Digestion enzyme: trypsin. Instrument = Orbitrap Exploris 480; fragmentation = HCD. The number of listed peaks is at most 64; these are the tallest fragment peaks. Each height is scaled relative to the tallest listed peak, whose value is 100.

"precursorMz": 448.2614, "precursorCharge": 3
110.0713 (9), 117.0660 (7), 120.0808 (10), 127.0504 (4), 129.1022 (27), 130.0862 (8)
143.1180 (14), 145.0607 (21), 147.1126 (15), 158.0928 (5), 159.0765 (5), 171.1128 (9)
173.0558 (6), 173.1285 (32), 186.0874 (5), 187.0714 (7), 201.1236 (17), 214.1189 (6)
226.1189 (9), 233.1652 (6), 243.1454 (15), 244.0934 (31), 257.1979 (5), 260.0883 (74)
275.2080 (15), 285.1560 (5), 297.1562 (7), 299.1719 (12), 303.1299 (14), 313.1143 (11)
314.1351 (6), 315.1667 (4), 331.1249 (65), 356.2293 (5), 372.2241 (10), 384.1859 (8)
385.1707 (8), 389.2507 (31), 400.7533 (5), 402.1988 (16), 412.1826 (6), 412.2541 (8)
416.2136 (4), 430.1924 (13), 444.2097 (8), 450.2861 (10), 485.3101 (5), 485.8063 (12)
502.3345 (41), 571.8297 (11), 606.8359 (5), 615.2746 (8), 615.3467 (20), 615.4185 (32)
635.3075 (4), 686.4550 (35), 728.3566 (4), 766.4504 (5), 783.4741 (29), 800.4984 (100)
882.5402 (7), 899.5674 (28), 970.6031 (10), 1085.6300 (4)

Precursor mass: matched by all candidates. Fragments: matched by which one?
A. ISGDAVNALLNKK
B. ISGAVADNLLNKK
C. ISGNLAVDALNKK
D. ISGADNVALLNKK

A
Matching the b and y ions to the spectrum gives 18 for A, 10 for B, 8 for C and 14 for D.

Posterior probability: 99%
What each peak is: internal-SG-CO (117.0660); internal-SG-H2O (127.0504); y1-H2O (129.1022); y1-NH3 (130.0862); internal-AV-CO (143.1180); internal-SG (145.0607); y1 (147.1126); internal-NA-CO (158.0928); internal-DA-CO (159.0765); internal-AV (171.1128); internal-GD (173.0558); a2 (173.1285); internal-NA (186.0874); internal-DA (187.0714); b2 (201.1236); internal-VN (214.1189); internal-NK (243.1454); internal-GDA (244.0934); y2-H2O (257.1979); internal-SGD (260.0883); y2 (275.2080); internal-AVN (285.1560); internal-NAL (299.1719); internal-SGDA (331.1249); internal-LNK (356.2293); y3-NH3 (372.2241); y3 (389.2507); y7++ (400.7533); internal-NALL (412.2541); a5 (416.2136); b5 (444.2097); y8++ (450.2861); y4-NH3 (485.3101); y9++ (485.8063); y4 (502.3345); y11++ (571.8297); y12-NH3++ (606.8359); y12++ (615.3467); y5 (615.4185); y6 (686.4550); b8 (728.3566); y7-NH3 (783.4741); y7 (800.4984); y8-NH3 (882.5402); y8 (899.5674); y9 (970.6031); y10 (1085.6300)